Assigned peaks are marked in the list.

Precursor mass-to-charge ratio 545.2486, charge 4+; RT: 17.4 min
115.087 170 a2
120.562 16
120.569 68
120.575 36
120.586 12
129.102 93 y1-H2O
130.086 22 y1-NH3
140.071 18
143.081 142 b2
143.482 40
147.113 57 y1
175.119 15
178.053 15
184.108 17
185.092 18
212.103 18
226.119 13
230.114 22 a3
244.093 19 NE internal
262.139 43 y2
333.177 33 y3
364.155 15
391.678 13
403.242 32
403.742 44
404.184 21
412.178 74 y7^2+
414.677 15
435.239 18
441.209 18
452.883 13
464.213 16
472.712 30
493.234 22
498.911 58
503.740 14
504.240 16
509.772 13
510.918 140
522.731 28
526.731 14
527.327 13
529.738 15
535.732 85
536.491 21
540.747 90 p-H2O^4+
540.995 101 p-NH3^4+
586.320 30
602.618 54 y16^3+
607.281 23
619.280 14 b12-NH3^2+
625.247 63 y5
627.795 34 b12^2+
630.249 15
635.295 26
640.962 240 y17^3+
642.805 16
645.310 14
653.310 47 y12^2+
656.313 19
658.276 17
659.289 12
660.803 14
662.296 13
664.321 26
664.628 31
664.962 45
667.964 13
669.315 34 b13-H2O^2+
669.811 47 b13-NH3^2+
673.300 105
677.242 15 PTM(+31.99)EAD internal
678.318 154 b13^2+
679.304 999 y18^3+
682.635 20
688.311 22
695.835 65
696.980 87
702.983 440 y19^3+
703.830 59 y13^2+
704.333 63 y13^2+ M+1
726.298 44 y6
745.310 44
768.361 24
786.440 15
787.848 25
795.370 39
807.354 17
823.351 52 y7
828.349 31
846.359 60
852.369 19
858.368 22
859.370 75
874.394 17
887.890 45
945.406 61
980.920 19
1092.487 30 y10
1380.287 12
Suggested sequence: AADDRNETGRPATPTM(+31.99)EADK
Estimated confidence: fairly high
PTMs: dioxidation on M16 | Chemical formula: C85H140N28O37S | Intensity explained: 61% | Bonds covered: 14 of 19 | Protein match: Condensin complex subunit dpy-26 (dpy-26, G5EGE9) | Residues: 1048-1067 | Observed mass: 2176.965 Da

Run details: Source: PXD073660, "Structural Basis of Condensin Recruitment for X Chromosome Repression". The sample comes from Caenorhabditis elegans. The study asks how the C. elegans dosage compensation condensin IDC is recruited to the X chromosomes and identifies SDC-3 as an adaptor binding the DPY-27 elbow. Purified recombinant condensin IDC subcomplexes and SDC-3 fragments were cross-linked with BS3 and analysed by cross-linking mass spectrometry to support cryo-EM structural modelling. Experimental condition: treatment: BS3 cross-linking; dose: 0.5 mM BS3; extract: in-gel trypsin digest of cross-linked bands. The enzyme used for digestion was trypsin. The mass spectrometer was Orbitrap Ascend.